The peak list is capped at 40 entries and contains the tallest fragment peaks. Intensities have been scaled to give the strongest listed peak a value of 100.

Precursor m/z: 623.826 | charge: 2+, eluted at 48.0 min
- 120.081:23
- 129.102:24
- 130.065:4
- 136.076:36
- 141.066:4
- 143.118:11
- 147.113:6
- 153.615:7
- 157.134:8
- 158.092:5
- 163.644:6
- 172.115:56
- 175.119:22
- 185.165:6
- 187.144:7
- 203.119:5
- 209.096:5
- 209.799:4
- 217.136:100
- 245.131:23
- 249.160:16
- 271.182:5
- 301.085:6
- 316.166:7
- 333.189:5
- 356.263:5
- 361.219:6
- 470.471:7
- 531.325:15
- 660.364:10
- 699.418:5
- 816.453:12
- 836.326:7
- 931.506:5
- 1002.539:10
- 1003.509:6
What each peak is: 175.12 y(1) +R; 361.22 y(3) +VS; 531.33 y(5) +GI; 660.36 y(6) +E; 816.45 y(8) +GV; 245.13 b(2) +ML; 316.17 b(3) +A; 158.09 y(1)-NH3; 217.14 a(2)
Best candidate: MLADGVEGIVSR 99%
Modified residues: none
Matched intensity: 41%
Bond coverage: 7 of 11
Source protein: Dihydroxyacetone kinase subunit DhaL (dhaL, A0AAW7I9I9)
Residues: 108-119
Residues whose order the peaks leave open: M1-L2, G5-V6, G8-I9, V10-S11

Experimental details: The study covers Aeromonas bestiarum and Aeromonas rivuli. Recorded for this sample: strain: DSM 13956; material: culture supernatant (secretome); medium: M9 minimal medium with amorphous chitin 0.5 g/L. Digestion of the proteins employed trypsin. Acquisition details: instrument Q Exactive HF, fragmentation HCD.